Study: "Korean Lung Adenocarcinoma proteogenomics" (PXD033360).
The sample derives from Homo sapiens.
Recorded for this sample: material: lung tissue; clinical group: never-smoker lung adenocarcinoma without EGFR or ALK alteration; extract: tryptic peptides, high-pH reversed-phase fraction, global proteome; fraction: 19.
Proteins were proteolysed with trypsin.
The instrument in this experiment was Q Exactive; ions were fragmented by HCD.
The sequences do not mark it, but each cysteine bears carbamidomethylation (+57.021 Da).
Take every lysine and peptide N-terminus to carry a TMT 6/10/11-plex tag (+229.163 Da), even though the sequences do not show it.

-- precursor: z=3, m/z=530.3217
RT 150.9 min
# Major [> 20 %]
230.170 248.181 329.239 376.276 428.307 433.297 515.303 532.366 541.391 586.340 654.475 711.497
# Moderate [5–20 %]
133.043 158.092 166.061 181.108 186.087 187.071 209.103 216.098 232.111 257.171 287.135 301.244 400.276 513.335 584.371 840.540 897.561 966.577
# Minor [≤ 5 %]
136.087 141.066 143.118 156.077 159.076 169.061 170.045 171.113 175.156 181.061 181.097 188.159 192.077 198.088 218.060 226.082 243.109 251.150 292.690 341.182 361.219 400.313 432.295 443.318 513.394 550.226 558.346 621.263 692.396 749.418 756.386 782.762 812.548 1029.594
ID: VVLLGEGCVGK
Match confidence: 99%
Modified residues: only the fixed ones
Formula: C65[13C]8H127N15[15N]2O19S
Precursor mass error: +0.6 ppm
From protein: Ras-related protein Rab-21 (RAB21, Q9UL25)
Location: 22-32
Organism: Homo sapiens
Order not shown by the fragments: none
Interpreted peaks: 133.04 [immonium C(cam)], 143.12 [internal LG-CO], 159.08 [internal GE-CO], 169.06 [internal GE-H2O], 171.11 [internal LG], 187.07 [internal GE], 218.06 [internal GC], 230.17 [cleaved tag], 301.24 [a_1], 329.24 [b_1], 376.28 [y_1], 400.31 [a_2], 428.31 [b_2], 433.30 [y_2], 513.39 [a_3], 532.37 [y_3], 541.39 [b_3], 654.48 [b_4], 692.40 [y_4], 711.50 [b_5], 749.42 [y_5], 812.55 [a_6], 840.54 [b_6], 897.56 [b_7]